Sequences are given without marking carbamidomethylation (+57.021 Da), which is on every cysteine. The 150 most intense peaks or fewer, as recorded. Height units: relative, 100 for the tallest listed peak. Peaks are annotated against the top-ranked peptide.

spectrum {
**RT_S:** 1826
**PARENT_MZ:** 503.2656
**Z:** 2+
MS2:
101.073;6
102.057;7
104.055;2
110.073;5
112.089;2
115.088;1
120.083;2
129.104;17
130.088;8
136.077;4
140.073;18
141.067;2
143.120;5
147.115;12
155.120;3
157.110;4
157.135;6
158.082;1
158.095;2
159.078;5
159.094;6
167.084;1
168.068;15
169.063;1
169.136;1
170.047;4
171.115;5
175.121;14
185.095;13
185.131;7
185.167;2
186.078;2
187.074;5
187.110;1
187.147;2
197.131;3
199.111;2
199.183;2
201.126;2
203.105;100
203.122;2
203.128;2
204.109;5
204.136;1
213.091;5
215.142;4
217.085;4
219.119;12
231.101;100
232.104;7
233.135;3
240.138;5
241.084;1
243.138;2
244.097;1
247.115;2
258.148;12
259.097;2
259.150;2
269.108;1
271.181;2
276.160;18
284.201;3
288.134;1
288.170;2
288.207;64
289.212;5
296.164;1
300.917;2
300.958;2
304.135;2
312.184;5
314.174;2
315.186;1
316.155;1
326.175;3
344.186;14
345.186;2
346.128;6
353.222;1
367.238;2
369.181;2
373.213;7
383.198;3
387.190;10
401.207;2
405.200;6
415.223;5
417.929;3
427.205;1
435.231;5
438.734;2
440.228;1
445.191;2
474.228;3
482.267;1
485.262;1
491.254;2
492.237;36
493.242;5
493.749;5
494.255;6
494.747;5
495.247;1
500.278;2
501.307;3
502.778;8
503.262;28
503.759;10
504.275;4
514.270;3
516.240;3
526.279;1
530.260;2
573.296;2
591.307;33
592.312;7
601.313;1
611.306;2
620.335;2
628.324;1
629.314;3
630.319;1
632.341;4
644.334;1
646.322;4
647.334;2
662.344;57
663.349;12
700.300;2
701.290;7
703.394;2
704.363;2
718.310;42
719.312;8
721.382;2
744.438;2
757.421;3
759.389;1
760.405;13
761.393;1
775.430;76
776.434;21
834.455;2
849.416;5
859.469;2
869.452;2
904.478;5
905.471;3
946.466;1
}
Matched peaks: 102.06 imm. E | 129.10 y1-H2O | 130.09 y1-NH3 | 143.12 AV-CO internal | 147.12 y1 | 157.14 LA-CO internal | 171.12 AV internal | 185.13 LA internal | 187.11 VS internal | 203.11 a2 | 204.11 a2 M+1 | 213.09 b2-H2O | 215.14 EL-CO internal | 217.09 SE internal | 231.10 b2 | 232.10 b2 M+1 | 241.08 EE-H2O internal | 243.14 EL internal | 258.15 y2-H2O | 259.10 EE internal | 259.15 y2-H2O M+1 | 276.16 y2 | 284.20 LAV internal | 296.16 ELA-H2O internal | 314.17 ELA internal | 316.16 VSE internal | 326.18 b3-H2O | 344.19 b3 | 345.19 b3 M+1 | 346.13 SEE internal | 387.19 y3-H2O | 405.20 y3 | 415.22 b4 | 474.23 y4-H2O | 492.24 y4 | 493.24 y4 M+1 | 494.26 precursor-H2O^2 | 494.75 precursor-NH3^2 | 495.25 precursor-NH3^2 M+1 | 503.26 precursor^2 | 503.76 precursor^2 M+1 | 573.30 y5-H2O | 591.31 y5 | 592.31 y5 M+1 | 644.33 y6-H2O | 662.34 y6 | 663.35 y6 M+1 | 757.42 y7-H2O | 775.43 y7 | 776.43 y7 M+1 | 904.48 y8
Top candidate: TELAVSEEK [99%]
Modified residues: none
Molecular formula: C42H72N10O18
Monoisotopic mass: 1004.5026 Da
Explained intensity: 62%
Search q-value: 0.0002
Source protein: Chromosome partition protein Smc (smc, A0A2X0QQ28)
Taxon: Brochothrix thermosphacta
Precursor neutral mass: 1004.517 Da
Order not shown by the fragments: none
Another precursor seems to contribute: M(ox)VGAEGALSR (2+), giving 175.12 y1 | 247.12 b2 | 304.14 b3 | 632.34 y6 | 760.41 y8 | 859.47 y9

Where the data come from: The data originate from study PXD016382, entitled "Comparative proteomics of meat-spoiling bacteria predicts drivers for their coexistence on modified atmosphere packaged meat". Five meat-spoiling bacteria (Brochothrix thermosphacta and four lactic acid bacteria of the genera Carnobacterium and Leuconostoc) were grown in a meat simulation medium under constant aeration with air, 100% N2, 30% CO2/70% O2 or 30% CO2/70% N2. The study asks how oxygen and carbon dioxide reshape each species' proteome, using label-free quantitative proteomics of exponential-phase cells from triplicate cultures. Experimental condition: material: bacterial cells; medium: meat simulation medium; time: exponential growth phase. Proteins were cut into peptides with trypsin. The instrument in this experiment was Q Exactive HF-X; ions were fragmented by HCD.